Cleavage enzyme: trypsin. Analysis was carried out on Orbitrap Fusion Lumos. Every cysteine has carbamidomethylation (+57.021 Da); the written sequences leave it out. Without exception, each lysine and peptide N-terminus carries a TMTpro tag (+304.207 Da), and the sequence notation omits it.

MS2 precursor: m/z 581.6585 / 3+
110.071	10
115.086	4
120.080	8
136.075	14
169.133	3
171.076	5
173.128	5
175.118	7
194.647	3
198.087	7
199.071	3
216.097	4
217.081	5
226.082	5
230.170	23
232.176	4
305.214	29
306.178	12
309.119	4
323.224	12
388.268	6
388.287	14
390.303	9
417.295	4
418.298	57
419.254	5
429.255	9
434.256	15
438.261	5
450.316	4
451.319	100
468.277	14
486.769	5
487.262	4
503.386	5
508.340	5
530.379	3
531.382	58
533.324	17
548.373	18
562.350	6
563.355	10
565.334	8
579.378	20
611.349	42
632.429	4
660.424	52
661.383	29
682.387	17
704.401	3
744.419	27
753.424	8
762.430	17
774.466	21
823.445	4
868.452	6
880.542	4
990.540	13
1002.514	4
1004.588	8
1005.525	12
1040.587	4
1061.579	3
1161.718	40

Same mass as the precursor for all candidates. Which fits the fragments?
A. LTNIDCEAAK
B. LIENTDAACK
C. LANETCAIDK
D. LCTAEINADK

Result: B, LIENTDAACK. Matched b and y ions by option: 2 for A, 12 for B, 2 for C and 2 for D.

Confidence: very strong, 99%
Identified fragments: 451.32 y1, 611.35 y2, 306.18 y2++, 682.39 y3, 753.42 y4, 868.45 y5, 418.30 b1, 531.38 b2, 660.42 b3, 774.47 b4, 990.54 b6, 1061.58 b7, 390.30 a1, 503.39 a2, 632.43 a3, 198.09 int NT-H2O, 199.07 int TD-H2O, 216.10 int NT, 217.08 int TD, 305.21 whole tag